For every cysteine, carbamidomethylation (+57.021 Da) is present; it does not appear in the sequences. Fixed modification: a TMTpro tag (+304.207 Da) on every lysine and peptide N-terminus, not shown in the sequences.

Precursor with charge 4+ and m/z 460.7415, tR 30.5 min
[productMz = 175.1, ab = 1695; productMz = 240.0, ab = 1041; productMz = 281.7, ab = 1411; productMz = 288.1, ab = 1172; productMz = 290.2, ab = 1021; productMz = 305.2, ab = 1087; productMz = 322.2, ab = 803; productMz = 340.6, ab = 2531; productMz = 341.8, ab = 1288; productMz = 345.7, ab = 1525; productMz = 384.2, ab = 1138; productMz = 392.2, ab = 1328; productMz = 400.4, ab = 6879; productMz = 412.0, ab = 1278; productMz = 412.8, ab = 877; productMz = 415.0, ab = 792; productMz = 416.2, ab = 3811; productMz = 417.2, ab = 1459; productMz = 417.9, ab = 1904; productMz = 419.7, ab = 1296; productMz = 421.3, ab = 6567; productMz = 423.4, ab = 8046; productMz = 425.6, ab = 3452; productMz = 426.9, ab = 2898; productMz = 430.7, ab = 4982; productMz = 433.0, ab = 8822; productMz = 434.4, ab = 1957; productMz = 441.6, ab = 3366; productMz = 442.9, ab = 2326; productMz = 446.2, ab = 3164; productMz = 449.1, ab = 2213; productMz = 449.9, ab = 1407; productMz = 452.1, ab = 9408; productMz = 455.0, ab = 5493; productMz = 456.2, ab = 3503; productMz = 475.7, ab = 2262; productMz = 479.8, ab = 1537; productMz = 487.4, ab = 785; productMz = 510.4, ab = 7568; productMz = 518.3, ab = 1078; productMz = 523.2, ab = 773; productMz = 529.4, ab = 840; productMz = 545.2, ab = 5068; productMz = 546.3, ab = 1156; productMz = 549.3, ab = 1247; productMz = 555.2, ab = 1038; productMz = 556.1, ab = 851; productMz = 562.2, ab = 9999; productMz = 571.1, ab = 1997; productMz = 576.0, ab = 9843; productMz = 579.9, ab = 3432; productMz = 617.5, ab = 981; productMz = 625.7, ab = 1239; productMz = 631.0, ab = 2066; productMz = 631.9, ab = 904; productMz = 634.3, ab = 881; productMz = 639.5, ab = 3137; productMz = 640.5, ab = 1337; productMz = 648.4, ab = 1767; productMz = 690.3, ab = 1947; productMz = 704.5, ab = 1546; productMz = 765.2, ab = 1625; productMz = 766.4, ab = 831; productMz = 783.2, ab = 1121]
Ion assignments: y1 = 175.1, y2 = 288.1, y3 = 416.2, y4 = 545.2, y6 = 783.2, y6^2 = 392.2, y7^2 = 441.6, y8^2 = 510.4, y9^2 = 576.0, b2 = 562.2, b3 = 690.3, b5^2 = 479.8, b6^2 = 529.4, b7^2 = 579.9, b8^2 = 648.4, y10^2 or b8-H2O^2 = 639.5, p-H2O^4 = 456.2, y3 isotope = 417.2, y4 isotope = 546.3
Best candidate: QEQMHVTHEQIR
Chance of being right: 99%
PTMs: only the fixed ones; Intensity explained: 37%; Source protein: Titin (TTN, Q8WZ42); Location: 503-514; Species: Homo sapiens

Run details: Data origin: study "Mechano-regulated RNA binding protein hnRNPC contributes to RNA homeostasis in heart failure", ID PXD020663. Source organism: Homo sapiens. Proteins were digested with trypsin. The mass spectrometer used was Orbitrap Fusion Lumos, with CID as the fragmentation method. Fragment masses are of low resolution, good to about 0.5 m/z.